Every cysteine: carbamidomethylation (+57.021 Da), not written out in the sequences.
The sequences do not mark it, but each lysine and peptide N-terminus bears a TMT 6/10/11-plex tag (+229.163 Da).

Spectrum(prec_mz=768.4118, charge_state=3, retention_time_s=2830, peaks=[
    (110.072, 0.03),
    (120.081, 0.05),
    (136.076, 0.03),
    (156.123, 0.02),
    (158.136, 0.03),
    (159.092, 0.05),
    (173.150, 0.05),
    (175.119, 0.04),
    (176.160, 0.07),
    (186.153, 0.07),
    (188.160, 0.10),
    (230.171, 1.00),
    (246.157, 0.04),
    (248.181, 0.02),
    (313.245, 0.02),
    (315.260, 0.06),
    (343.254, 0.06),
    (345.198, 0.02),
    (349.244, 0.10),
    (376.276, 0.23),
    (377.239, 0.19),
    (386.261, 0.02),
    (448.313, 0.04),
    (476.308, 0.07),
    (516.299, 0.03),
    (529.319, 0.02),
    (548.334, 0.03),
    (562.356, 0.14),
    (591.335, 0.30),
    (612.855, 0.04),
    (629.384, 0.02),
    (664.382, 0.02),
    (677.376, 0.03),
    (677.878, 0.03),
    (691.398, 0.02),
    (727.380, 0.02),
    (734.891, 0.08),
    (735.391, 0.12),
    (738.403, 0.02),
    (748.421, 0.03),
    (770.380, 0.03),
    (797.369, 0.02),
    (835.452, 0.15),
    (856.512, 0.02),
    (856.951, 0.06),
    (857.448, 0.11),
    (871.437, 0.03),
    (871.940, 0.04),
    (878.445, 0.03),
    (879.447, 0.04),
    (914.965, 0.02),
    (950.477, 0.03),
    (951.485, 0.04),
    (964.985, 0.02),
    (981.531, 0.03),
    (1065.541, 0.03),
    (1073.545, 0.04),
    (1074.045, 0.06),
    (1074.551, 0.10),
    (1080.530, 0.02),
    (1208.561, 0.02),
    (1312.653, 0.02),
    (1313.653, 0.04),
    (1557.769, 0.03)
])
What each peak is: 376.28 (y1 +K) | 562.36 (y2 +W) | 691.40 (y3 +E) | 748.42 (y4 +G) | 835.45 (y5 +S) | 950.48 (y6 +D) | 1208.56 (y8 +EE) | 856.95 (y10 2+ +FK) | 377.24 (b1 +F) | 476.31 (b2 +V) | 591.34 (b3 +D) | 738.40 (b4 +F) | 548.33 (b5 2+ +K) | 612.86 (b6 2+ +E) | 677.38 (b7 2+ +E) | 734.89 (b8 2+ +D) | 871.44 (b11 2+ +SGE) | 349.24 (a1) | 448.31 (a2) | 120.08 (Imm-F) | 159.09 (Imm-W) | 230.17 (whole tag) | 677.88 (b7 2+ iso1) | 735.39 (b8 2+ iso1) | 857.45 (y10 2+ iso1) | 871.94 (b11 2+ iso1) | 951.49 (y6 iso1)
Candidate peptides:
1) FVDFKEEDSGEWK - 0.99
Chemical formula: C98[13C]12H162N19[15N]3O31 | Calculated mass: 2302.2090 Da | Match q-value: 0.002 | Termini: one end was not made by the enzyme

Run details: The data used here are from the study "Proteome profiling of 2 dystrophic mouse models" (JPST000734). The analysed material came from Mus musculus. Conditions of this sample: strain: C57BL/6 background; material: tibialis anterior muscle; health: mixed: healthy and Duchenne muscular dystrophy models; time: 80 weeks of age; multiplexed genotypes: wild type, mdx, mdx52 (3 mice each); fraction: IEF fraction 32. Proteins were digested with trypsin. Instrument used: Q Exactive. Fragmentation used: HCD.